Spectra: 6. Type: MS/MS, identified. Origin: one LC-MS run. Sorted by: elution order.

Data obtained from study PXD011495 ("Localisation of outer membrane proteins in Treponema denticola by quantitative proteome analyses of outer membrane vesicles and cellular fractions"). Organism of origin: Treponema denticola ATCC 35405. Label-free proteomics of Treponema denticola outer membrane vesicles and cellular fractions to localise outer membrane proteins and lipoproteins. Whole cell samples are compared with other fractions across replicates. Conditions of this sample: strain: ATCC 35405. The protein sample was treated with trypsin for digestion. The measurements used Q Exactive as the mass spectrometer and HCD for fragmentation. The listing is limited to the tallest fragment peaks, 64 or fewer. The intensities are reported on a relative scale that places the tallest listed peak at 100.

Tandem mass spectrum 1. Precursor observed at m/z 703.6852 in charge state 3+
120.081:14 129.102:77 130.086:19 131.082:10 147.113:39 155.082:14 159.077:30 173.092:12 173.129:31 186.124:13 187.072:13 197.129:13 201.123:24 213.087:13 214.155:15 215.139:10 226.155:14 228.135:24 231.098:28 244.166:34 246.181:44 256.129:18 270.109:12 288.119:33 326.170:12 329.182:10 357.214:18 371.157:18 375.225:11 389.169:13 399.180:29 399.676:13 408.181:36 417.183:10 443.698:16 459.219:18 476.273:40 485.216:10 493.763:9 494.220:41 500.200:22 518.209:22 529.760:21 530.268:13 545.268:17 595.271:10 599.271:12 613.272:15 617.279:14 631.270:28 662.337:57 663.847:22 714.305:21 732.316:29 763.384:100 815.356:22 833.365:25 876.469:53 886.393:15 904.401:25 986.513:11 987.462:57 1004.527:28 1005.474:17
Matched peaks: 129.10 = y1-H2O | 130.09 = y1-NH3 | 131.08 = a2 | 147.11 = y1 | 155.08 = internal-TA-H2O | 159.08 = b2 | 173.09 = internal-TA | 173.13 = internal-TV-CO | 186.12 = internal-GK | 187.07 = internal-GE | 197.13 = internal-IT-H2O | 201.12 = internal-TV | 213.09 = internal-ET-H2O | 215.14 = internal-IT | 228.14 = internal-VQ | 231.10 = internal-ET | 246.18 = y2 | 270.11 = internal-TGE-H2O | 288.12 = internal-TGE | 329.18 = internal-TVQ | 357.21 = y3-H2O | 375.23 = y3 | 389.17 = internal-DTTA | 408.18 = b9-H2O(2+) | 417.18 = b9(2+) | 443.70 = b10-H2O(2+) | 459.22 = b5 | 476.27 = y4 | 493.76 = y9-H2O(2+) | 494.22 = b11-H2O(2+) | 631.27 = b7 | 662.34 = y6 | 714.31 = b8-H2O | 732.32 = b8 | 763.38 = y7 | 815.36 = b9-H2O | 833.37 = b9 | 876.47 = y8 | 886.39 = b10-H2O | 904.40 = b10 | 986.51 = y9-H2O | 1004.53 = y9
What it could be:
* TGGKDGDTTATVQITGETEVK isolated at M+1	99%
Precursor neutral mass: 2108.034 Da (M+1 peak)

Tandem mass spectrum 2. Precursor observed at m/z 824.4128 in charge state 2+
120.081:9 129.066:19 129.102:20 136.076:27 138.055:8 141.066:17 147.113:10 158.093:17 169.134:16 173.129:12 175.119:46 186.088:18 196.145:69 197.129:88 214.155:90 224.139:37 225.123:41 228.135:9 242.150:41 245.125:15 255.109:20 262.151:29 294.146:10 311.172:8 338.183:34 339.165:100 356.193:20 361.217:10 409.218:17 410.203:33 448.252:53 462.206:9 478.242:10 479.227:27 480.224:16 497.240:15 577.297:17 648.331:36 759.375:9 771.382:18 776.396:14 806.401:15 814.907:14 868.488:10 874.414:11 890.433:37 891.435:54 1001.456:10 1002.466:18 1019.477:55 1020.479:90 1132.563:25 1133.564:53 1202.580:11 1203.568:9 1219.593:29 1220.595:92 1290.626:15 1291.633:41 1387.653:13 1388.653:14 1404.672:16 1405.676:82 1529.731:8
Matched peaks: 158.09 = y1-NH3 | 175.12 = y1 | 186.09 = internal-NA | 214.16 = a2 | 224.14 = b2-H2O | 225.12 = b2-NH3 | 228.14 = internal-LN | 242.15 = b2 | 245.13 = y2-NH3 | 262.15 = y2 | 338.18 = b3-H2O | 339.17 = b3-NH3 | 356.19 = b3 | 361.22 = y3 | 409.22 = b4-H2O | 410.20 = b4-NH3 | 448.25 = y4 | 497.24 = b5-NH3 | 577.30 = y5 | 648.33 = y6 | 759.38 = y14(2+) | 776.40 = y7 | 890.43 = y8 | 891.44 = y8 isotope | 1001.46 = y9-H2O | 1002.47 = y9-H2O isotope | 1019.48 = y9 | 1020.48 = y9 isotope | 1132.56 = y10 | 1133.56 = y10 isotope | 1219.59 = y11 | 1220.60 = y11 isotope | 1290.63 = y12 | 1291.63 = y12 isotope | 1387.65 = y13-NH3 | 1388.65 = y13-NH3 isotope | 1404.67 = y13 | 1405.68 = y13 isotope
What it could be:
* QLNASIENQAESVSR isolated at M+2	99%
Precursor neutral mass: 1646.811 Da (M+2 peak)

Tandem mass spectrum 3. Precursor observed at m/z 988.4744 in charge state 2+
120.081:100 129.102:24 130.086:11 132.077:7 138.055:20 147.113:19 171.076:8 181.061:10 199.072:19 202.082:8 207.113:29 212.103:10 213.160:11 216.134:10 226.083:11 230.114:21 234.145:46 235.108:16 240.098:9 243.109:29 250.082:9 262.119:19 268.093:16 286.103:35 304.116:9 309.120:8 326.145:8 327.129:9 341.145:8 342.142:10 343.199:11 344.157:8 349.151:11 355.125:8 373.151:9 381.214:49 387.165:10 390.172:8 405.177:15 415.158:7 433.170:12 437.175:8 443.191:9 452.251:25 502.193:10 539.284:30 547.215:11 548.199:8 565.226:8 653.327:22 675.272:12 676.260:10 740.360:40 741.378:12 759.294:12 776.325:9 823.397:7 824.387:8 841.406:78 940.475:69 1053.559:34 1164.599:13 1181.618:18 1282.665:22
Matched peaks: 120.08 = imm(F) | 129.10 = y1-H2O | 130.09 = y1-NH3 | 147.11 = y1 | 199.07 = b2-H2O | 202.08 = internal-SN | 207.11 = internal-SF-CO | 212.10 = internal-QT-H2O | 213.16 = internal-IV | 216.13 = y2-H2O | 230.11 = internal-QT | 234.15 = y2 | 235.11 = internal-SF | 243.11 = internal-NQ | 262.12 = internal-FN | 286.10 = b3-H2O | 304.12 = b3 | 326.15 = internal-NQT-H2O | 343.20 = internal-TQI | 344.16 = internal-NQT | 349.15 = internal-SFN | 381.21 = y3 | 433.17 = b4-H2O | 452.25 = y4 | 539.28 = y5 | 547.22 = b5-H2O | 548.20 = b5-NH3 | 565.23 = b5 | 653.33 = y6 | 675.27 = b6-H2O | 676.26 = b6-NH3 | 740.36 = y7 | 776.33 = b7-H2O | 823.40 = y8-H2O | 824.39 = y8-NH3 | 841.41 = y8 | 940.48 = y9 | 1053.56 = y10 | 1164.60 = y11-NH3 | 1181.62 = y11 | 1282.67 = y12
What it could be:
* ESSFNQTQIVTSNSAFSK isolated at M+1	99%
Precursor neutral mass: 1974.934 Da (M+1 peak)

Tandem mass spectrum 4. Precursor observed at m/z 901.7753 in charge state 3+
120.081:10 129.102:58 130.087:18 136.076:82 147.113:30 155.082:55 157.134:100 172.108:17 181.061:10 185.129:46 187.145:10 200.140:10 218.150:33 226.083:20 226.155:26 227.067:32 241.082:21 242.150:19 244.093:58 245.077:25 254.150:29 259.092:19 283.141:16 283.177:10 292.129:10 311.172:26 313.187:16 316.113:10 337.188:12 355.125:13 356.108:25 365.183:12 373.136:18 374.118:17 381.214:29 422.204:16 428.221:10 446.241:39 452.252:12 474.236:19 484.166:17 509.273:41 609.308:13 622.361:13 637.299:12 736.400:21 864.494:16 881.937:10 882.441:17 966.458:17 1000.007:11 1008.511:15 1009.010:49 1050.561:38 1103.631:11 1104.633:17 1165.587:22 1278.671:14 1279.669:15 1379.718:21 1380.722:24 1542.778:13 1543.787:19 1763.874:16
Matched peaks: 129.10 = y1-H2O | 130.09 = y1-NH3 | 136.08 = imm(Y) | 147.11 = y1 | 155.08 = internal-PG | 157.13 = a2 | 185.13 = b2 | 200.14 = y2-H2O | 218.15 = y2 | 227.07 = internal-DE-H2O | 241.08 = internal-EE-H2O | 242.15 = internal-LQ | 244.09 = internal-QD | 245.08 = internal-DE | 254.15 = internal-PGV | 259.09 = internal-EE | 292.13 = internal-GAY | 311.17 = internal-PGVG | 313.19 = b3 | 355.13 = internal-QDE-H2O | 356.11 = internal-DEE-H2O | 373.14 = internal-QDE | 374.12 = internal-DEE | 381.21 = y3 | 452.25 = y4 | 474.24 = internal-PGVGY | 509.27 = y5 | 622.36 = y6 | 637.30 = internal-PGVGYY | 736.40 = y7 | 864.49 = y8 | 881.94 = y16(2+) | 882.44 = y16(2+) isotope | 1008.51 = y19(2+) | 1009.01 = y19(2+) isotope | 1050.56 = y10 | 1165.59 = y11 | 1278.67 = y12 | 1279.67 = y12 isotope | 1379.72 = y13 | 1380.72 = y13 isotope | 1542.78 = y14 | 1543.79 = y14 isotope
What it could be:
* ALQDEEPGVGYYTLDGEKNIGAYAK isolated at M+2	99%
Precursor neutral mass: 2702.304 Da (M+2 peak)

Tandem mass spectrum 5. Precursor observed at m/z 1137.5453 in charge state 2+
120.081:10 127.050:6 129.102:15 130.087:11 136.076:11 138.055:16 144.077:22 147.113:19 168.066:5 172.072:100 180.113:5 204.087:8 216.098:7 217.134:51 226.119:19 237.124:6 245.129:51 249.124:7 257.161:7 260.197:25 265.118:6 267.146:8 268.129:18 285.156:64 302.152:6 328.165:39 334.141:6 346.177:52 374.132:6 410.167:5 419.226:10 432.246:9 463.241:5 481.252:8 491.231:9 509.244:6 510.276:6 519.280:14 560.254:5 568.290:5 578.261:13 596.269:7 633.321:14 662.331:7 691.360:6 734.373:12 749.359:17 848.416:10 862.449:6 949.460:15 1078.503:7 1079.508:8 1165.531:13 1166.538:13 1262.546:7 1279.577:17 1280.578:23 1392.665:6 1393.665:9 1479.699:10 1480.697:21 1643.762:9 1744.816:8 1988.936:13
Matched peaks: 120.08 = imm(F) | 129.10 = y1-H2O | 130.09 = y1-NH3 | 136.08 = imm(Y) | 144.08 = a2 | 147.11 = y1 | 172.07 = b2 | 216.10 = internal-TN | 217.13 = internal-PF-CO | 237.12 = internal-TY-CO | 245.13 = internal-PF | 249.12 = internal-FT | 257.16 = a3 | 260.20 = y2 | 265.12 = internal-TY | 267.15 = b3-H2O | 268.13 = b3-NH3 | 285.16 = b3 | 328.17 = internal-PFT-H2O | 346.18 = internal-PFT | 374.13 = internal-NSGD | 432.25 = y4 | 509.24 = internal-PFTY | 519.28 = y5 | 596.27 = internal-PFTYS | 633.32 = y6 | 734.37 = y7 | 848.42 = y8 | 949.46 = y9 | 1078.50 = y10 | 1079.51 = y10 isotope | 1165.53 = y11 | 1166.54 = y11 isotope | 1262.55 = y12-NH3 | 1279.58 = y12 | 1280.58 = y12 isotope | 1392.67 = y13 | 1393.67 = y13 isotope | 1479.70 = y14 | 1480.70 = y14 isotope
What it could be:
* NGIPFTYSINSETNTNSGDIK isolated at M+2	98%
Precursor neutral mass: 2273.076 Da (M+2 peak)

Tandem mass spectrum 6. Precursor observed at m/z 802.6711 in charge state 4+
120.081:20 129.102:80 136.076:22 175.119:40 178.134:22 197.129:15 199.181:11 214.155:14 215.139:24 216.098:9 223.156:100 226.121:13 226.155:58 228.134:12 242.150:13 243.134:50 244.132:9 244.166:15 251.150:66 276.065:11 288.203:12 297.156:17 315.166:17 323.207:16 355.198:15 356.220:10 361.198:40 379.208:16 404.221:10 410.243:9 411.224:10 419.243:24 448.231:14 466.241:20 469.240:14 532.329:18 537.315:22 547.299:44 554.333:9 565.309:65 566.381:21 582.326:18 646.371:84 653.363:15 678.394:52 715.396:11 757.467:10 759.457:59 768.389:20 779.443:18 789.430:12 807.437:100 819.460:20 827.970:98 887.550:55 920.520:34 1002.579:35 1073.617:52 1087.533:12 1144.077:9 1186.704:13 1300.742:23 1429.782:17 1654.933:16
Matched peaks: 175.12 = y1 | 214.16 = internal-IQ-CO | 215.14 = internal-IE-CO | 216.10 = internal-QS | 223.16 = a2 | 226.16 = internal-PK | 228.13 = internal-NI | 242.15 = internal-IQ | 243.13 = internal-IE | 251.15 = b2 | 276.07 = internal-DC[Carbamidomethyl] | 288.20 = y2 | 297.16 = internal-QSV-H2O | 315.17 = internal-QSV | 355.20 = internal-PKE | 356.22 = internal-IEI | 361.20 = b3-H2O | 379.21 = b3 | 404.22 = b7(2+) | 419.24 = y3 | 448.23 = b4-H2O | 466.24 = b4 | 469.24 = internal-PKEN | 532.33 = y4 | 537.32 = y9(2+) | 547.30 = b5-H2O | 565.31 = b5 | 582.33 = internal-PKENI | 646.37 = y5 | 653.36 = internal-PKENIA | 678.39 = b6 | 715.40 = y12(2+) | 759.46 = y6 | 779.44 = y13(2+) | 789.43 = b7-H2O | 807.44 = b7 | 819.46 = y14-NH3(2+) | 827.97 = y14(2+) | 887.55 = y7 | 920.52 = b8 | 1002.58 = y8 | 1073.62 = y9 | 1087.53 = y18(2+) | 1144.08 = y19(2+) | 1186.70 = y10 | 1300.74 = y11 | 1429.78 = y12 | 1654.93 = y14
What it could be:
* HIQSVIEILEDC[Carbamidomethyl]DPKENIADKINLMIR isolated at M+1	99%
Precursor neutral mass: 3206.655 Da (M+1 peak)